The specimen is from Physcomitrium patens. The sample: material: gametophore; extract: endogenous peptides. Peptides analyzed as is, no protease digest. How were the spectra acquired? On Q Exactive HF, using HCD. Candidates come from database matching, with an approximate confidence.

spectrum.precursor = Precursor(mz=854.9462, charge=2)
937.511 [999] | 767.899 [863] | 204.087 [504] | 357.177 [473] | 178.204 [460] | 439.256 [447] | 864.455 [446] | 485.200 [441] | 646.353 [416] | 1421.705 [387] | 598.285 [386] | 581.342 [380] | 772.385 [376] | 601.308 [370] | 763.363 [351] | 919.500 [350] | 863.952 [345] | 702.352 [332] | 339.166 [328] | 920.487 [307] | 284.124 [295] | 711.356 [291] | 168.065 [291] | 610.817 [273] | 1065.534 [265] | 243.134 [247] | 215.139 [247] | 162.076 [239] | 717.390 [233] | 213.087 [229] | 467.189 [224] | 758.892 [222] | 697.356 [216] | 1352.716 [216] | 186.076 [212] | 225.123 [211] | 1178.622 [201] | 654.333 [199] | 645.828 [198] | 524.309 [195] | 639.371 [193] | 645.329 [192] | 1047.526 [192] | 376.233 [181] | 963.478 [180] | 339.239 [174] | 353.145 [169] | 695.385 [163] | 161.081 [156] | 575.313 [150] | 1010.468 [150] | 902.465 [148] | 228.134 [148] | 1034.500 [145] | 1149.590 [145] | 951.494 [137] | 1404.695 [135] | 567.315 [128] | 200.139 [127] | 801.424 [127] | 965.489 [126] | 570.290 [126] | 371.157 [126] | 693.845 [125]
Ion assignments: {"200.139": "int. LN-CO", "213.087": "int. PD", "215.139": "a2", "225.123": "b2-H2O", "228.134": "int. LN", "243.134": "b2", "284.124": "int. APD", "339.166": "b3-H2O", "339.239": "int. PLK", "357.177": "b3", "371.157": "int. PDAS", "485.200": "int. PDASN", "567.315": "b5", "581.342": "int. PLKNGA", "598.285": "int. PDASNI", "610.817": "b12^2", "645.329": "b13-H2O^2", "645.828": "b13-H2O^2 isotope", "654.333": "b13^2", "702.352": "b14-H2O^2", "711.356": "b14^2", "758.892": "b15-H2O^2", "767.899": "b15^2", "772.385": "y8", "919.500": "b9-H2O", "920.487": "b9-NH3", "937.511": "b9", "1149.590": "b11", "1352.716": "y14", "1421.705": "b14"}
Peptide: ELNPLKNGAPDASNIVG [confident, 99%]
Molecular formula: C73H121N21O26
Calculated monoisotopic mass: 1707.8792 Da
Precursor mass error: -0.8 ppm
Matched intensity: 54%
Backbone bonds with an ion: 9 of 16
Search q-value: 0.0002
Neutral mass: 1707.878 Da
Order not shown by the fragments: E1-L2, P4-L5, K6-A9, P10-D11, V16-G17